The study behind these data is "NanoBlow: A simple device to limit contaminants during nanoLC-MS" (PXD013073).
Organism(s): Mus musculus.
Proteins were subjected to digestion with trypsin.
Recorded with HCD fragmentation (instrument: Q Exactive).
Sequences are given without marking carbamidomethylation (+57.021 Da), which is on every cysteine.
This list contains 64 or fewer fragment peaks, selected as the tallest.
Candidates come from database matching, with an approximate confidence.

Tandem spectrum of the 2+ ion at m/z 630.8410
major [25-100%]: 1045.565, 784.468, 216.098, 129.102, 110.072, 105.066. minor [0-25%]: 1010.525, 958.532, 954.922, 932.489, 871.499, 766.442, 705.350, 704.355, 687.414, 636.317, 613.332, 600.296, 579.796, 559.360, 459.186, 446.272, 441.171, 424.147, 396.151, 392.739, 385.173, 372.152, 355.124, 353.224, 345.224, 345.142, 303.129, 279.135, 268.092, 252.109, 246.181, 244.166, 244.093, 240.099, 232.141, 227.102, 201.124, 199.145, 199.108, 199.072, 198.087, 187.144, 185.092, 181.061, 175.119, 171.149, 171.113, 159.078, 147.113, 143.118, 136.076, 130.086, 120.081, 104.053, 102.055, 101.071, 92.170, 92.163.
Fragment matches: 101.071 = imm. Q, 143.118 = int LG-CO, 171.113 = int LG, 175.119 = y1, 185.092 = int SP, 198.087 = b2-H2O, 199.072 = b2-NH3, 216.098 = b2, 232.141 = y2, 303.129 = b3, 345.224 = y3, 372.152 = b4-H2O, 392.739 = y8 2+, 446.272 = y4, 459.186 = b5-H2O, 559.360 = y5, 687.414 = y7, 784.468 = y8, 871.499 = y9, 958.532 = y10, 1045.565 = y11
Peptide candidates:
* SQSSSPGALTLGR (prob. 99%)
Modified residues: none
Elemental formula: C51H89N17O20
Monoisotopic mass: 1259.6470 Da
Explained intensity: 51%
Cleavages seen: 10 of 12
Organism: Mus musculus
Termini: one end was not made by the enzyme